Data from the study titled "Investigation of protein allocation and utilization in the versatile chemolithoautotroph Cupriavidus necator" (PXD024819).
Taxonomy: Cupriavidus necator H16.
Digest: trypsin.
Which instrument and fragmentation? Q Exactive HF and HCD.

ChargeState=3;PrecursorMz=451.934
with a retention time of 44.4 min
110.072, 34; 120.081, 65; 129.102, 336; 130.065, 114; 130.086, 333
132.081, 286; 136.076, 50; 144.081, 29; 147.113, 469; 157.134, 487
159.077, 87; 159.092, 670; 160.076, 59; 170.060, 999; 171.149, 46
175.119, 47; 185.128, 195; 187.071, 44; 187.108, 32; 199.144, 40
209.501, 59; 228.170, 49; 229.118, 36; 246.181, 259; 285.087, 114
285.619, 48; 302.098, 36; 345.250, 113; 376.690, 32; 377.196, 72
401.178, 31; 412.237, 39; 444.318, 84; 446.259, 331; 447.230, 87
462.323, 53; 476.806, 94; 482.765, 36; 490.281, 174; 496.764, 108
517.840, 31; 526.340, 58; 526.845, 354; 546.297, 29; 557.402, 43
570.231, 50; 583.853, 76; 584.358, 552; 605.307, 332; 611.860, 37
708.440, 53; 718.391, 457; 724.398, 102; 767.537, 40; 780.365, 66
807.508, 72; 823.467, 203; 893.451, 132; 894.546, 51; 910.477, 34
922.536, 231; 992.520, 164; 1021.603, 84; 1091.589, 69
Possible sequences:
1) WDERPLLVVVK, near certain, 99%
Explained intensity: 48%
Protein: Acyl-CoA synthetase (AMP-forming)/AMP-acid ligase II (H16_A1519, Q0KBH0)
Precursor neutral mass: 1352.780 Da
Assigned peaks:
147.113 y1
246.181 y2
345.250 y3
444.318 y4
557.402 y5
767.537 y7
462.323 y8^2
526.845 y9^2
584.358 y10^2
910.477 b7
129.102 y1-H2O
130.086 y1-NH3
228.170 y2-H2O
517.840 y9-H2O^2
570.231 b4-NH3
285.619 b4-NH3^2
780.365 b6-NH3
893.451 b7-NH3
447.230 b7-NH3^2
992.520 b8-NH3
496.764 b8-NH3^2
1091.589 b9-NH3
546.297 b9-NH3^2
446.259 p-NH3^3
171.149 internal VV-CO
199.144 internal VV
401.178 internal DER
159.092 W immonium
Another precursor seems to contribute: AIIDIMAR (2+), giving y1 175.119, b2 185.128, y3 377.196, y4 490.281, y5 605.307, y6 718.391